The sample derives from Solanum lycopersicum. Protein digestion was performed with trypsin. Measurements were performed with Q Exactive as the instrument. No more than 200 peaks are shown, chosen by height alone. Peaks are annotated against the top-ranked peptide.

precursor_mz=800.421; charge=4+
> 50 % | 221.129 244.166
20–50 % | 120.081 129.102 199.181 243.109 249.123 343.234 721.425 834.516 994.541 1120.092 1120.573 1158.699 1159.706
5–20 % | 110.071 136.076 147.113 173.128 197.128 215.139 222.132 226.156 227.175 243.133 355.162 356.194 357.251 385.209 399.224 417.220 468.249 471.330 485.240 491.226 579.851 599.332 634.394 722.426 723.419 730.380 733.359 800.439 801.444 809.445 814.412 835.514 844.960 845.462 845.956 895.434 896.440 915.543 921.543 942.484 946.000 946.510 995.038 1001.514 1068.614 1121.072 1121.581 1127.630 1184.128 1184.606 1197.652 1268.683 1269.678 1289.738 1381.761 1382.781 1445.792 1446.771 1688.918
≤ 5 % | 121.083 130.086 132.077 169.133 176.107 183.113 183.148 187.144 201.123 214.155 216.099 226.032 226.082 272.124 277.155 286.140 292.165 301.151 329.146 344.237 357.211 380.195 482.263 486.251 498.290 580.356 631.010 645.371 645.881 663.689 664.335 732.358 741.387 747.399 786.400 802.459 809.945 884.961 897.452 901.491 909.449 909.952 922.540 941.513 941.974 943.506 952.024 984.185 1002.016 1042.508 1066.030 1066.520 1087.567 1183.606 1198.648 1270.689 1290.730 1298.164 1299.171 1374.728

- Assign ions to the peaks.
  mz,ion
110.071,imm. H
120.081,imm. F
121.083,imm. F isotope
129.102,y1-H2O
130.086,y1-NH3
136.076,imm. Y
147.113,y1
169.133,internal-PV-CO
173.128,internal-IS-CO
183.113,internal-IS-H2O
197.128,internal-PV
201.123,internal-IS
215.139,internal-IE-CO
221.129,a2
222.132,a2 isotope
226.156,internal-KP
243.109,internal-NQ
243.133,internal-IE
249.123,b2
277.155,internal-YL
292.165,internal-YK
343.234,y3
344.237,y3 isotope
356.194,internal-NQI
357.211,internal-EVK
471.330,y4
485.240,internal-NQIE
491.226,b4
599.332,y10++
634.394,y5
721.425,y6
722.426,y6 isotope
733.359,b6
814.412,b7-H2O
834.516,y7
835.514,y7 isotope
884.961,y15++
909.449,b15++
909.952,b15++ isotope
921.543,y8
922.540,y8 isotope
941.513,y16++
984.185,y25+++
1001.514,b17++
1002.016,b17++ isotope
1066.030,b18++
1068.614,y9
1120.092,y19++
1184.128,y20++
1197.652,y10
1198.648,y10 isotope
1268.683,y11
1269.678,y11 isotope
1270.689,y11 2nd isotope
1298.164,y22++
1381.761,y12

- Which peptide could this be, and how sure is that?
  1. TFNQIEVKPEMISHYLAEFSISYKPVK	very strong

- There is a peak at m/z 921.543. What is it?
  Assignment for m/z 921.543: y8, i.e. the last 8 residues (SISYKPVK), charge 1+.